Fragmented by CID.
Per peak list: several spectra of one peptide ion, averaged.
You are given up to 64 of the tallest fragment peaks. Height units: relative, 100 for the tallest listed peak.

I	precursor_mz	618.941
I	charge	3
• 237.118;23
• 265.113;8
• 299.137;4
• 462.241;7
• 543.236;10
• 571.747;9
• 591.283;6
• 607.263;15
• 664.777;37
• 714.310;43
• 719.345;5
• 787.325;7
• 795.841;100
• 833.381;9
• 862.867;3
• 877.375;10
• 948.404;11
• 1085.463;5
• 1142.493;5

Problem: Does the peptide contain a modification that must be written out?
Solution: No, nothing to report.

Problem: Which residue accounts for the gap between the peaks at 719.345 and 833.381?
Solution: The gap amounts to 114.036; the matching residue is asparagine (N) at residue mass 114.043.

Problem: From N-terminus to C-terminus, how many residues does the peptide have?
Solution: 16 residues long.

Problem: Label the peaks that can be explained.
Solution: 795.841 = y14²⁺, 714.310 = y13²⁺, 664.777 = y12²⁺, 237.118 = a2, 607.263 = y11²⁺, 948.404 = y8, 877.375 = y15²⁺, 543.236 = y9²⁺, 833.381 = y7, 571.747 = y10²⁺, 265.113 = b2, 462.241 = y4, 787.325 = y14-NH3²⁺, 591.283 = y5, 1085.463 = y9, 1142.493 = y10, 719.345 = y6

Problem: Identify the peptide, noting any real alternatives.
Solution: TYYVDAGHDNQEGMVR [very high, 99%]

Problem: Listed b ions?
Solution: b2.

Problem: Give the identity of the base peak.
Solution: m/z 795.841: y14²⁺, the last 14 residues (YVDAGHDNQEGMVR), charge 2+.